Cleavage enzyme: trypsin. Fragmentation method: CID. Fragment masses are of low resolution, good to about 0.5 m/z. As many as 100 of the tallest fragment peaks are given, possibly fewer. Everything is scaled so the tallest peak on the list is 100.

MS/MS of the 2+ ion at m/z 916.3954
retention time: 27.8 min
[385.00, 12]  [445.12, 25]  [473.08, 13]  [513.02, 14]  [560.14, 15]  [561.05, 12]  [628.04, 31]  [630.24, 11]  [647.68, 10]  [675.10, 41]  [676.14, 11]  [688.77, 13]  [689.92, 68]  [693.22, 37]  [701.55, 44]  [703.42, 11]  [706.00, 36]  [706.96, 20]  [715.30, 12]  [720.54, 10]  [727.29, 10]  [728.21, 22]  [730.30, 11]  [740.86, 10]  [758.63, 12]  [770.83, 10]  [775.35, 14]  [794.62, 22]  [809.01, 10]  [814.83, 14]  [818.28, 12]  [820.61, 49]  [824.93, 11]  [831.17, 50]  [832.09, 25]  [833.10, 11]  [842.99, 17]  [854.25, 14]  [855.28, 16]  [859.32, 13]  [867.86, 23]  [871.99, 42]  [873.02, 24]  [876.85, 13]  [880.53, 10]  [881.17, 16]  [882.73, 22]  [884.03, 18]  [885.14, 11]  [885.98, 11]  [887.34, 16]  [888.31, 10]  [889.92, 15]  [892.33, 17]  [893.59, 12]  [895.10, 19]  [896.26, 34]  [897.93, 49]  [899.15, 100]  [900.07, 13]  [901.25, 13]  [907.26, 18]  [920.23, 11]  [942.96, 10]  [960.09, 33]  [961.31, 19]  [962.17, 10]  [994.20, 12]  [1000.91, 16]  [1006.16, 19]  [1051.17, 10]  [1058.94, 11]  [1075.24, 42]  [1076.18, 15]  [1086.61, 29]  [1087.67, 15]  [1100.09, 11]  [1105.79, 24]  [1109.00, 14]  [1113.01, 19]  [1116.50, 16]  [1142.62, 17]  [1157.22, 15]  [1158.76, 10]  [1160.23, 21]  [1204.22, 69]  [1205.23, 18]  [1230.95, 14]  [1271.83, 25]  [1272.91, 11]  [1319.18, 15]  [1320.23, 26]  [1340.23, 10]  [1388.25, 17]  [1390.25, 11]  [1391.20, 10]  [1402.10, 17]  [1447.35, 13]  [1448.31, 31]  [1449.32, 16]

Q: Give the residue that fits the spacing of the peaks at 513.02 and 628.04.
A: Delta = 115.02; match: aspartate (D) (residue mass 115.03).

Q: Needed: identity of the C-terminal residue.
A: That is lysine (K).

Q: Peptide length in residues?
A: Number of residues: 18.

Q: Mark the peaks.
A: 445.12 is y4, 560.14 is y5 +D, 675.10 is y6 +D, 831.17 is y8 +GV, 960.09 is y9 +E, 1075.24 is y10 +D, 1204.22 is y11 +E, 1390.25 is y13 +AD, 1447.35 is y14 +G, 867.86 is y17²⁺ +SAE, 385.00 is b4, 513.02 is b6 +GA, 628.04 is b7 +D, 871.99 is b9 +ED, 1157.22 is b12 +EGV, 907.26 is parent-H2O²⁺, 676.14 is y6 13C, 832.09 is y8 13C, 873.02 is b9 13C, 1076.18 is y10 13C, 1205.23 is y11 13C, 1391.20 is y13 13C

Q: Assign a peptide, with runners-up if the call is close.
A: PSAEGADEDEGVDDQAVK
Posterior probability: 0.99

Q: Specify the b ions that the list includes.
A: b4, b6, b7, b9 and b12.

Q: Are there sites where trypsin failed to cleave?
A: Missed cleavages: none.

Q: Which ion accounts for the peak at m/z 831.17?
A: Ion y8 is the peak at m/z 831.17: the last 8 residues (GVDDQAVK), charge 1+.

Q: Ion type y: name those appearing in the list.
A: y4, y5, y6, y8, y9, y10, y11, y13, y14 and y17.